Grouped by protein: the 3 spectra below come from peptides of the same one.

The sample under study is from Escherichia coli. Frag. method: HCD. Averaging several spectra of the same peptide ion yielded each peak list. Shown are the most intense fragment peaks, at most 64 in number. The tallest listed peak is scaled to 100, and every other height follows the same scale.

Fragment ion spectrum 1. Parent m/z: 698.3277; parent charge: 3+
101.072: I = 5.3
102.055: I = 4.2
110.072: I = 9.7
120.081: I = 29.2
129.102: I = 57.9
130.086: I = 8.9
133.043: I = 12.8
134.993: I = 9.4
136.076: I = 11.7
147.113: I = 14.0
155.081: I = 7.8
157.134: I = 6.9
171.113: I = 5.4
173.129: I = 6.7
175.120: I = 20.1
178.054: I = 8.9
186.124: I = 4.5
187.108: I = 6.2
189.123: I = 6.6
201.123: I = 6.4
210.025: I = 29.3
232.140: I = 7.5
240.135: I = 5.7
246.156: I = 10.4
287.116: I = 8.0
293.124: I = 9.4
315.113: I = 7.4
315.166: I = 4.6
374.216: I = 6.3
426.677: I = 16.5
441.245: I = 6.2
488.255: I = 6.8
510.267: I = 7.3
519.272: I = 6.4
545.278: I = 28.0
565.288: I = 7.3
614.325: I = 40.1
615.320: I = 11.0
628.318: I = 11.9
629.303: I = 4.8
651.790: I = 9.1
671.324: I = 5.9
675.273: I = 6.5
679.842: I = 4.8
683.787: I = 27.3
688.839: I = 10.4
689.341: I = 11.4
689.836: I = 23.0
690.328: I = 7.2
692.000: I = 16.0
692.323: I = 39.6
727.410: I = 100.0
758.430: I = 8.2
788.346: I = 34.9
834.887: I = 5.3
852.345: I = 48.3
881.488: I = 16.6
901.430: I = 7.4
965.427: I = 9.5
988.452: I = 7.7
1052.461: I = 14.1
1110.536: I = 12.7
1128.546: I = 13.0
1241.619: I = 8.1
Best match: SGARIEIPGC[+57.0215]SLC[+57.0215]M[+15.9949]GNQAR
How sure: 0.99
Alternatives: none
Peaks accounted for: 101.072 (imm Q); 102.055 (imm E); 133.043 (imm C(cam)); 155.081 (int. PG); 173.129 (int. SL-CO); 175.120 (y1); 201.123 (int. SL); 246.156 (y2); 315.113 (int. PGC[+57.0215]); 374.216 (y3); 426.677 (y7^2+); 441.245 (b9^2+); 488.255 (y4); 545.278 (y5); 614.325 (b6); 615.320 (b6 isotope); 628.318 (y6-CH4SO); 651.790 (y12-CH4SO^2+); 683.787 (y12^2+); 727.410 (b7); 788.346 (y7-CH4SO); 852.345 (y7); 881.488 (b9); 901.430 (y8-CH4SO); 965.427 (y8); 988.452 (y9-CH4SO); 1052.461 (y9); 1110.536 (b11-H2O); 1128.546 (b11); 1241.619 (b12)

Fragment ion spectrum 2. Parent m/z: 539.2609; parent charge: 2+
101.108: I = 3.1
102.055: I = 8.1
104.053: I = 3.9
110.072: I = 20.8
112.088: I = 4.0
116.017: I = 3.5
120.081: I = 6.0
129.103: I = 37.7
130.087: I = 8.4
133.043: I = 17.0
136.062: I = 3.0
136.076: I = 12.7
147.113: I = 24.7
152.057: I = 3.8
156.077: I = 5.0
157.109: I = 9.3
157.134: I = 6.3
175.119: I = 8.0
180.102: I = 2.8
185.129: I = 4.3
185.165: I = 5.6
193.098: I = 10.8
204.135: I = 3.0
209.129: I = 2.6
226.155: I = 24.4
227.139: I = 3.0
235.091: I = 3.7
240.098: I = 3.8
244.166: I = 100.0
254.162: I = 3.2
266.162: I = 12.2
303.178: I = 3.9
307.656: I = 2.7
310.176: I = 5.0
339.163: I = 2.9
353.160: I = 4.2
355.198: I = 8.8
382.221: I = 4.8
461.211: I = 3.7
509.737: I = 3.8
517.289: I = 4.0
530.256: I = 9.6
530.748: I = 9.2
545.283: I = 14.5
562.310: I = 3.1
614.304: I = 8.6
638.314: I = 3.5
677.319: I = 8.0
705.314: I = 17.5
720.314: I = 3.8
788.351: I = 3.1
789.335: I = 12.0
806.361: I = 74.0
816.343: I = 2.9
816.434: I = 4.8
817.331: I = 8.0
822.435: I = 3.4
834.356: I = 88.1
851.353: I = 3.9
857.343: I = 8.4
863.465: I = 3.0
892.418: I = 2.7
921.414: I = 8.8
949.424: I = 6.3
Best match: RPGAYC[+57.0215]EPK
How sure: 0.99
Alternatives: none
Peaks accounted for: 101.108 (imm K); 102.055 (imm E); 112.088 (imm R-NH3); 129.103 (y1-H2O); 130.087 (y1-NH3); 133.043 (imm C(cam)); 136.076 (imm Y); 147.113 (y1); 226.155 (y2-H2O); 227.139 (y2-NH3); 244.166 (y2); 254.162 (b2); 353.160 (b6^2+); 355.198 (y3-H2O); 382.221 (b4); 461.211 (y8^2+); 517.289 (a5); 530.256 (precursor-H2O^2+); 530.748 (precursor-NH3^2+); 545.283 (b5); 677.319 (a6); 705.314 (b6); 806.361 (a7); 816.343 (b7-H2O); 817.331 (b7-NH3); 834.356 (b7); 921.414 (y8)

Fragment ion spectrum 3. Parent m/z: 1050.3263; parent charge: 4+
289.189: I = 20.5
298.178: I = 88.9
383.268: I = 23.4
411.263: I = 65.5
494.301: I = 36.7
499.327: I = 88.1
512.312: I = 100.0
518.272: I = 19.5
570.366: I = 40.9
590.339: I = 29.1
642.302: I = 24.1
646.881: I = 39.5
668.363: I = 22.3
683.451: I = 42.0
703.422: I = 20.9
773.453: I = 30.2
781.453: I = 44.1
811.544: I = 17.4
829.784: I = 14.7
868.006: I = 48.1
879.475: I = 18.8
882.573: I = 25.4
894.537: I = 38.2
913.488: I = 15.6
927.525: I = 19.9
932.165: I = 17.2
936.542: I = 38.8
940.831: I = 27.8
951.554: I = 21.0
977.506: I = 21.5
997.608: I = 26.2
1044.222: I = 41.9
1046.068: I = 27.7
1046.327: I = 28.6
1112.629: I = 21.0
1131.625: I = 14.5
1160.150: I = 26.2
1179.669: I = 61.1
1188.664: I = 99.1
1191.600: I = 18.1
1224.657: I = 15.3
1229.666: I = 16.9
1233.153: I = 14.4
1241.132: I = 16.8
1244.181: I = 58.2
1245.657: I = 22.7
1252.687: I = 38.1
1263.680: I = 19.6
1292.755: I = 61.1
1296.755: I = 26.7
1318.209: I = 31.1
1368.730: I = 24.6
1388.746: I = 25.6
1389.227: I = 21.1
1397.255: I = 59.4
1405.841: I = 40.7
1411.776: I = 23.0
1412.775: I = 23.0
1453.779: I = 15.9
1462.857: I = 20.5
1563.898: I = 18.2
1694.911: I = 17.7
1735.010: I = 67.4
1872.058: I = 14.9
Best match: SPLLTPEKAIELLGTMQGGYNIHPLIDALDDAKLAPIAAK
How sure: 0.99
Alternatives: none
Peaks accounted for: 289.189 (y3); 298.178 (b3); 383.268 (a4); 411.263 (b4); 494.301 (b5-H2O); 499.327 (y5); 512.312 (b5); 570.366 (y6); 590.339 (b11^2+); 646.881 (b12^2+); 668.363 (int. PEKAIE); 683.451 (y7); 703.422 (b13^2+); 773.453 (b15-H2O^2+); 811.544 (y8); 868.006 (y17^2+); 882.573 (y9); 927.525 (y18-H2O^2+); 936.542 (y18^2+); 997.608 (y10); 1046.068 (precursor-NH3^4+); 1046.327 (precursor-NH3^4+ isotope); 1112.629 (y11); 1131.625 (y21^2+); 1160.150 (y22^2+); 1179.669 (b11); 1188.664 (y23^2+); 1229.666 (y35^3+); 1244.181 (y24-NH3^2+); 1252.687 (y24^2+); 1292.755 (b12); 1296.755 (y13); 1318.209 (y25^2+); 1368.730 (y26^2+); 1388.746 (y27-NH3^2+); 1389.227 (y27-NH3^2+ isotope); 1397.255 (y27^2+); 1405.841 (b13); 1411.776 (y14); 1412.775 (y14 isotope); 1453.779 (y28^2+); 1462.857 (b14); 1563.898 (b15); 1735.010 (y17); 1872.058 (y18)

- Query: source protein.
  Aconitate hydratase B (acnB, P36683).

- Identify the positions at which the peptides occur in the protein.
  SPLLTPEKAIELLGTMQGGYNIHPLIDALDDAKLAPIAAK (78-117), RPGAYCEPK (399-407), SGARIEIPGCSLCMGNQAR (760-778).

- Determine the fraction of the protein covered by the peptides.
  Residues covered: 68; residues in the protein: 865; coverage: 8%.